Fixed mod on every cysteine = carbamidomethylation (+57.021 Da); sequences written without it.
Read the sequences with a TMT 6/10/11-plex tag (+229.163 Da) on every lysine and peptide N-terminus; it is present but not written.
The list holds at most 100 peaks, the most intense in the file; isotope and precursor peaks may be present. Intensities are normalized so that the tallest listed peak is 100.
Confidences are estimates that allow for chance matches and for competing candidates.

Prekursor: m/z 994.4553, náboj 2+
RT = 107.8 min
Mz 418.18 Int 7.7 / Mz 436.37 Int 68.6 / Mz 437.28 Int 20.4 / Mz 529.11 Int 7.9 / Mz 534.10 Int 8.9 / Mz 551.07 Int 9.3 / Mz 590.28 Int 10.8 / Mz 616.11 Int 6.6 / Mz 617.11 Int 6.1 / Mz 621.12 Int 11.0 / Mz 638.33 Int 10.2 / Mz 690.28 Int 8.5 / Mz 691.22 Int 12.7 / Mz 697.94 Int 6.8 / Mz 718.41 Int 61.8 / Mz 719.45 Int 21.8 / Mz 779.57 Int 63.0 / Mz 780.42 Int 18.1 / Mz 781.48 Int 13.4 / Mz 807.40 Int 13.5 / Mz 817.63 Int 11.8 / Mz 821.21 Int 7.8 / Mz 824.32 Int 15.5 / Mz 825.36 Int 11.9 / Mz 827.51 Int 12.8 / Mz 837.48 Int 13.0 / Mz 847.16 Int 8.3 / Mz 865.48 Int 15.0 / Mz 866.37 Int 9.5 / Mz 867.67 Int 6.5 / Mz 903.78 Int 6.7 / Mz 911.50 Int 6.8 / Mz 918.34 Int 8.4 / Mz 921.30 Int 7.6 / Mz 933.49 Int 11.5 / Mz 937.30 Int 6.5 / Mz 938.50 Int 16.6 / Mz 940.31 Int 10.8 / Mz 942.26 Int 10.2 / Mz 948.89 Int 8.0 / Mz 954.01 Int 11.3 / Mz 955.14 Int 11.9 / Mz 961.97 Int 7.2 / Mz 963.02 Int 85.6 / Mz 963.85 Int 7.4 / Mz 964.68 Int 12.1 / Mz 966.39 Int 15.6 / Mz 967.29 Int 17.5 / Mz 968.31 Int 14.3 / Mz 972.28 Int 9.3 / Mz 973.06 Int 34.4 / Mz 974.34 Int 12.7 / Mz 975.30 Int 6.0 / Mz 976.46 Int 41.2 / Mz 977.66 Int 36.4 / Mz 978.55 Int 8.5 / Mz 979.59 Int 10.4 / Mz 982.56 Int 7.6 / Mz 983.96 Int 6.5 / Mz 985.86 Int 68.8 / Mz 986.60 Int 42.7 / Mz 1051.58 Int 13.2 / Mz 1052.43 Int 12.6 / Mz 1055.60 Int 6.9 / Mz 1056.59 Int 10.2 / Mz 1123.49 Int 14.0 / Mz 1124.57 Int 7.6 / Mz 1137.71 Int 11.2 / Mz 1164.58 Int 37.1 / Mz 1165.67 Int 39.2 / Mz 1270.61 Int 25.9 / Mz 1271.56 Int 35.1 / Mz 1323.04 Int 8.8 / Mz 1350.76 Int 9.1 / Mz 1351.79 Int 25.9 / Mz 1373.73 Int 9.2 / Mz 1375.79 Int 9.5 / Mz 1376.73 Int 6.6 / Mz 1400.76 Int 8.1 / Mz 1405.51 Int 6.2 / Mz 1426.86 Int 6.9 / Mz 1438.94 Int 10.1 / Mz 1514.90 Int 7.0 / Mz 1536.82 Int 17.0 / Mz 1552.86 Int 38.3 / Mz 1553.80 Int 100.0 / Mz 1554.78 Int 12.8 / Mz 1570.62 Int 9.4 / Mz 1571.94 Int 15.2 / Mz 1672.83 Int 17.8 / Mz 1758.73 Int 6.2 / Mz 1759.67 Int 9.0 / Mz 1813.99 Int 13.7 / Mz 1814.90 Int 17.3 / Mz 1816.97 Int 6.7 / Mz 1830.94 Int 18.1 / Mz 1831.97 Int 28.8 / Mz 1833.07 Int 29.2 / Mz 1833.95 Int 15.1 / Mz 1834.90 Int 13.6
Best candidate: STGNEFEGLWSDTCR (0.99)
Mods: only the fixed ones | Molecular formula: C81[13C]4H127N22[15N]O30S | Theoretical neutral mass: 1986.8944 Da | Share of listed intensity explained: 29% | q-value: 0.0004 | Taxon: Paratrimastix pyriformis
Annotation:
| m/z | ion |
|---|---|
| 436.37 | y3 |
| 437.28 | y3 isotope |
| 638.33 | y5 |
| 718.41 | b5 |
| 719.45 | b5 isotope |
| 807.40 | y6-NH3 |
| 824.32 | y6 |
| 837.48 | a6 |
| 865.48 | b6 |
| 866.37 | b6 isotope |
| 976.46 | b7-H2O |
| 985.86 | precursor-H2O++ |
| 1051.58 | b8 |
| 1123.49 | y9 |
| 1124.57 | y9 isotope |
| 1164.58 | b9 |
| 1270.61 | y10 |
| 1350.76 | b10 |
| 1552.86 | b12 |
| 1570.62 | y13 |

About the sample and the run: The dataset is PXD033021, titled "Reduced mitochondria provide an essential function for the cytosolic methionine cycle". The sample was prepared from Paratrimastix pyriformis. Experimental condition: material: cells; tmt channels: differential centrifugation subcellular fractions (LOPIT). The peptides result from digestion with trypsin. The measurements used Orbitrap Fusion as the mass spectrometer and CID for fragmentation. Low-resolution MS/MS; allow 0.5 m/z on fragment masses.